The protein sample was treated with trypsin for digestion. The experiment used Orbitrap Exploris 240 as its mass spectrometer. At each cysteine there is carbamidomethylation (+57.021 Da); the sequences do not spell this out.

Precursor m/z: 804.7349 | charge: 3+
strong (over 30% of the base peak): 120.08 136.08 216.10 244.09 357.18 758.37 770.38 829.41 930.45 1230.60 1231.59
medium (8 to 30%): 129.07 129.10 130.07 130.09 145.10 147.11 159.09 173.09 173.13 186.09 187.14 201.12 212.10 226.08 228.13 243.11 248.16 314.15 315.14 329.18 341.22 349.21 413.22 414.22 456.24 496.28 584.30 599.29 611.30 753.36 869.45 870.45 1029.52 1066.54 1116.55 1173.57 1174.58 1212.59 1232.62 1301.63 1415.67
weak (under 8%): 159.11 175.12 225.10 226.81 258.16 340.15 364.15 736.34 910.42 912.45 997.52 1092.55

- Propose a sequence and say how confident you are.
  NELVQWVQNAGGSVTAFDFTTK
Confidence: almost certain

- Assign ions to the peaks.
  y_1: 147.11
y_2: 248.16
y_3: 349.21
y_4: 496.28
y_5: 611.30
y_6: 758.37
y_7: 829.41
y_8: 930.45
y_9: 1029.52
y_10: 1116.55
y_11: 1173.57
y_12: 1230.60
y_13: 1301.63
y_14: 1415.67
b_2: 244.09
b_3: 357.18
b_4: 456.24
b_5: 584.30
b_6: 770.38
b_7: 869.45
b_8: 997.52
y_1-H2O: 129.10
y_1-NH3: 130.09
y_8-H2O: 912.45
y_12-H2O: 1212.59
b_2-H2O: 226.08
b_3-NH3: 340.15
b_6-NH3: 753.36
a_2: 216.10
a_3: 329.18
internal AG: 129.07
internal TA-CO: 145.10
internal TA: 173.09
internal VT-CO: 173.13
internal NA: 186.09
internal VT: 201.12
internal VQ: 228.13
internal QN: 243.11
internal QNA: 314.15
internal QW: 315.14
internal LVQ: 341.22
internal VQNA: 413.22
imm. F: 120.08
imm. W: 159.09
y_11 iso1: 1174.58